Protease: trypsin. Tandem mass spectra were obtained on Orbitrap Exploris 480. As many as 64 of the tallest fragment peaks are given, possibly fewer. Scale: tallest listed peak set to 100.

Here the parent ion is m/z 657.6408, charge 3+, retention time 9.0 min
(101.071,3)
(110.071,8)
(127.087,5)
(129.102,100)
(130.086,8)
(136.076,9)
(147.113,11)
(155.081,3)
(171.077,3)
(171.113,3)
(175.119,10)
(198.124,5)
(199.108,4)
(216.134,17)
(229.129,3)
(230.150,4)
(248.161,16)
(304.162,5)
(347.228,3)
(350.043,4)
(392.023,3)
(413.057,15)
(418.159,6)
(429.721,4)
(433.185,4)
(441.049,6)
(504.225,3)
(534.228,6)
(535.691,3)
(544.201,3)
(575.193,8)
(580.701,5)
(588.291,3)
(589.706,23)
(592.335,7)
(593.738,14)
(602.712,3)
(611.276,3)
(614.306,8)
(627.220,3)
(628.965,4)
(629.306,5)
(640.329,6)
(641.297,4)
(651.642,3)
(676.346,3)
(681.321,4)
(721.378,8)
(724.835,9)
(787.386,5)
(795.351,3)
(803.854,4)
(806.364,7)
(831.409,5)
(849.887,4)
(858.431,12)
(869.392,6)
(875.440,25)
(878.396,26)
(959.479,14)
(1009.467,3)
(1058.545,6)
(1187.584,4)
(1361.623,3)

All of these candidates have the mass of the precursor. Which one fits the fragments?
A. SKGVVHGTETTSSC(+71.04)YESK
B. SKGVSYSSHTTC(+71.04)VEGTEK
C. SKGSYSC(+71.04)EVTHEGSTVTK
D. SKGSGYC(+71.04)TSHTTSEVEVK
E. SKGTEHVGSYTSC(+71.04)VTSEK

C - SKGSYSC(+71.04)EVTHEGSTVTK. Tally of matched b and y ions: 5 for A, 4 for B, 17 for C, 5 for D and 4 for E.

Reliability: 0.90
Fragment annotation: y1 (147.11) | y2 (248.16) | y3 (347.23) | y6 (592.34) | y7 (721.38) | y8 (858.43) | y8++ (429.72) | y9 (959.48) | y10 (1058.55) | y11 (1187.58) | y12 (1361.62) | y12++ (681.32) | y13++ (724.84) | y14++ (806.36) | y15++ (849.89) | y16++ (878.40) | b2 (216.13) | y1-H2O (129.10) | y1-NH3 (130.09) | y2-H2O (230.15) | y16-H2O++ (869.39) | b2-H2O (198.12) | b2-NH3 (199.11) | b15-H2O++ (803.85) | p-H2O+++ (651.64) | imm(H) (110.07) | imm(Y) (136.08)